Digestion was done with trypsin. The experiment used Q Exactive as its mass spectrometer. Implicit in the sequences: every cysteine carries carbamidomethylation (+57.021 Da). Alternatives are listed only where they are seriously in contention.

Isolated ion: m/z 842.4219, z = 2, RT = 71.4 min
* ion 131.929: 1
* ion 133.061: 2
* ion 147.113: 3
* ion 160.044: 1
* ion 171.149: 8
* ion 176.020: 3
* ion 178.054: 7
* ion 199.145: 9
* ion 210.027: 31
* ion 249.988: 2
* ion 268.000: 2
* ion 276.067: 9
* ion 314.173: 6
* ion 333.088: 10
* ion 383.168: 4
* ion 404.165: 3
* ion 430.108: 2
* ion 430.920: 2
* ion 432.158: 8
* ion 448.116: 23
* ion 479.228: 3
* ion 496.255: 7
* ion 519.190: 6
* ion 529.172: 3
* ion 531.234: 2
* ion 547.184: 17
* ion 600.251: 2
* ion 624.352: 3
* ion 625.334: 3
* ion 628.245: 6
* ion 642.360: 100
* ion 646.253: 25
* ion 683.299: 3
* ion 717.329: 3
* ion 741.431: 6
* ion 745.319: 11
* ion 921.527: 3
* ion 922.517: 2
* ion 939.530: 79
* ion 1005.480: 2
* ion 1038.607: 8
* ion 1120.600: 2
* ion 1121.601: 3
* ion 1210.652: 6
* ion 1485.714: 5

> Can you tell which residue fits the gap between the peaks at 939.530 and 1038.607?
Difference 99.077, in line with valine (V) (residue mass 99.068).

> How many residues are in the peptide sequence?
Residues: 16.

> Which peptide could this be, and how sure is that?
VVDCGDVPTVPGNNIK
Certainty: high, 99%
Close rivals: none in contention

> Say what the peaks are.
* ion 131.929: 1 ?
* ion 133.061: 2 ?
* ion 147.113: 3 y1
* ion 160.044: 1 ?
* ion 171.149: 8 a2
* ion 176.020: 3 ?
* ion 178.054: 7 ?
* ion 199.145: 9 b2
* ion 210.027: 31 ?
* ion 249.988: 2 ?
* ion 268.000: 2 ?
* ion 276.067: 9 DC internal
* ion 314.173: 6 b3
* ion 333.088: 10 DCG internal
* ion 383.168: 4 PGNN internal
* ion 404.165: 3 ?
* ion 430.108: 2 ?
* ion 430.920: 2 ?
* ion 432.158: 8 VDCG internal
* ion 448.116: 23 DCGD internal
* ion 479.228: 3 ?
* ion 496.255: 7 PGNNI internal
* ion 519.190: 6 ?
* ion 529.172: 3 ?
* ion 531.234: 2 ?
* ion 547.184: 17 ?
* ion 600.251: 2 ?
* ion 624.352: 3 ?
* ion 625.334: 3 y6-NH3
* ion 628.245: 6 b6-H2O
* ion 642.360: 100 y6
* ion 646.253: 25 b6
* ion 683.299: 3 ?
* ion 717.329: 3 a7
* ion 741.431: 6 y7
* ion 745.319: 11 b7
* ion 921.527: 3 y9-H2O
* ion 922.517: 2 ?
* ion 939.530: 79 y9
* ion 1005.480: 2 ?
* ion 1038.607: 8 y10
* ion 1120.600: 2 ?
* ion 1121.601: 3 ?
* ion 1210.652: 6 y12
* ion 1485.714: 5 y14